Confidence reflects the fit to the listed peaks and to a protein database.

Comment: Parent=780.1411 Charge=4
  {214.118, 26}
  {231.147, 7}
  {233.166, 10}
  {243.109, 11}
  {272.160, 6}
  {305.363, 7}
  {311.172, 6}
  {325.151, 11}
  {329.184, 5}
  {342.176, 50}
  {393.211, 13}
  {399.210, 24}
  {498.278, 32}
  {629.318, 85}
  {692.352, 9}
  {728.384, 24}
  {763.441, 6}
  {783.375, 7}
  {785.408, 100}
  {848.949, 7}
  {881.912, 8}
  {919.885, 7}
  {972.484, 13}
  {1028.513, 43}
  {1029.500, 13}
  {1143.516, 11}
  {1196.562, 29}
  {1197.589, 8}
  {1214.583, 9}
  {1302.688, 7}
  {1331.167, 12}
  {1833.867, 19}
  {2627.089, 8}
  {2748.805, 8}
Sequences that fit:
1. VNQIGTLTESIQAAKDSFADGWGVMVSHR (confident, 99%)
Mass error: +0.1 ppm | Share of listed intensity explained: 83% | Protein: Enolase (BJF96_g7533, A0A2J8FR21) | Organism: Verticillium dahliae | Order not shown by the fragments: V1-N2, I4-L7, T8-S10, I11-Q12, A14-F18, G21-W22, S27-R29
Annotated peaks: b2 214.118, int. NQ 243.109, int. IGT 272.160, int. SIQ-H2O 311.172, b3-NH3 325.151, int. SIQ 329.184, b3 342.176, y7++ 393.211, y3 399.210, y4 498.278, y5 629.318, y19+++ 692.352, y6 728.384, y7 785.408, y16++ 881.912, y9 1028.513, y19-NH3++ 1029.500, y10 1143.516, y22++ 1196.562, y11 1214.583, y17 1833.867

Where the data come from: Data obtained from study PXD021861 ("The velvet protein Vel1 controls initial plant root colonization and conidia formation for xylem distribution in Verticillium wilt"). The sample was obtained from Verticillium dahliae JR2. Experimental condition: strain: JR2; material: mycelium; medium: potato dextrose medium; time: 72 h growth; extract: GFP-Trap affinity pull-down. Proteins were digested with trypsin. Acquisition instrument: Q Exactive HF. Note that fragments of known charge are reported as if singly charged.